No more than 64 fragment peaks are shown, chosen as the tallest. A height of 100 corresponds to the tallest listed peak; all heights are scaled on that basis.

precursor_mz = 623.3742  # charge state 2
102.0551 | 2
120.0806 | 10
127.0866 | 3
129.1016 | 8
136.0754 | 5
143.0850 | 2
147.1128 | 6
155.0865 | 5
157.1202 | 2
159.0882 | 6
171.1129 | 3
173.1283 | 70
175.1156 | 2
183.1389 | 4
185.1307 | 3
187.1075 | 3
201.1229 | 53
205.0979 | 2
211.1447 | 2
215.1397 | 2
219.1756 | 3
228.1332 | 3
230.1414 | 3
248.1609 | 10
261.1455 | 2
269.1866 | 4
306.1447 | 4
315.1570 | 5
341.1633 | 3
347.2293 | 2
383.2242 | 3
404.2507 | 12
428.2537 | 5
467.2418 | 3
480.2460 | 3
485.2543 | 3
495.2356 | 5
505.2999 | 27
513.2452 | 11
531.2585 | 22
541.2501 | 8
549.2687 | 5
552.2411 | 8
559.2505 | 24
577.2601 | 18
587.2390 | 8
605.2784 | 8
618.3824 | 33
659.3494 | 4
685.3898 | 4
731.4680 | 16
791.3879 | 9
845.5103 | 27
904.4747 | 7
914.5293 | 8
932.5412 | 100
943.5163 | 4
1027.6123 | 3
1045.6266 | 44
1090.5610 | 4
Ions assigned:
- 147.1128: y_1+
- 248.1609: y_2+
- 347.2293: y_3+
- 404.2507: y_4+
- 505.2999: y_5+
- 618.3824: y_6+
- 731.4680: y_7+
- 845.5103: y_8+
- 932.5412: y_9+
- 1045.6266: y_10+
- 201.1229: b_2+
- 129.1016: y_1-H2O+
- 914.5293: y_9-H2O+
- 1027.6123: y_10-H2O+
- 173.1283: a_2+
- 215.1397: int. IT
- 228.1332: int. NL
- 428.2537: int. LISN
Peptide call: SLISNLITGVTK, 0.99
Modified residues: none
Formula: C55H100N14O18
Calculated monoisotopic mass: 1244.7340 Da
Matched intensity: 64%
Bonds covered: 10 of 11
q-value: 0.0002
Measured neutral mass: 1244.734 Da
Order not fixed by the main ion series: S1-L2

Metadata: Peptides were generated by digestion with trypsin.